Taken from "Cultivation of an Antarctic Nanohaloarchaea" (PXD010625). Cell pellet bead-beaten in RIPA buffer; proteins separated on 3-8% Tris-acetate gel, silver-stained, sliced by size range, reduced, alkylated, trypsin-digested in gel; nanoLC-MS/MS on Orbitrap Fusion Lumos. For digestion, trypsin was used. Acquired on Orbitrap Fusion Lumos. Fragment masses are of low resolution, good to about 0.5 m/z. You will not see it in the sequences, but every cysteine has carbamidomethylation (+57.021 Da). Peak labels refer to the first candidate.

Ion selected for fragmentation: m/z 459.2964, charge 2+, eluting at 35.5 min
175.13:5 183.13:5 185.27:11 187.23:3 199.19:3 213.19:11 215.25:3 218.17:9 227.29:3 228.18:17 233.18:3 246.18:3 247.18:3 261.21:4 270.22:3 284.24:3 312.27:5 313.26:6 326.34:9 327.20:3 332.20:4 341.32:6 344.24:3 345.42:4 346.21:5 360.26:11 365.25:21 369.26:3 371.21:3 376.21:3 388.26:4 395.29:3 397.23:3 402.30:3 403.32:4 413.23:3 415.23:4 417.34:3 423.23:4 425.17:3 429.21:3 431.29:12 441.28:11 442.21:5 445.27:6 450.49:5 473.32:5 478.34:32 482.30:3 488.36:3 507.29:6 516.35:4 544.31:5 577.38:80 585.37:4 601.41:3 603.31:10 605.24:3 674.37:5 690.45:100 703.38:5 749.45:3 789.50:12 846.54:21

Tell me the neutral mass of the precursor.
The value is 916.578 Da, the product of (m/z − 1.00728) and 2.

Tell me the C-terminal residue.
That is lysine (K).

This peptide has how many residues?
Residues: 9.

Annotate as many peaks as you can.
y2	218.17
y3	365.25
y4	478.34
y6	690.45
y7	789.50
y8	846.54
b3	228.18

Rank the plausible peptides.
{"AGVVILFAK": "very likely"}

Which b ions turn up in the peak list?
b3.

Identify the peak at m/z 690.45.
The peak at m/z 690.45 belongs to y6, i.e. the last 6 residues (VILFAK), charge 1+.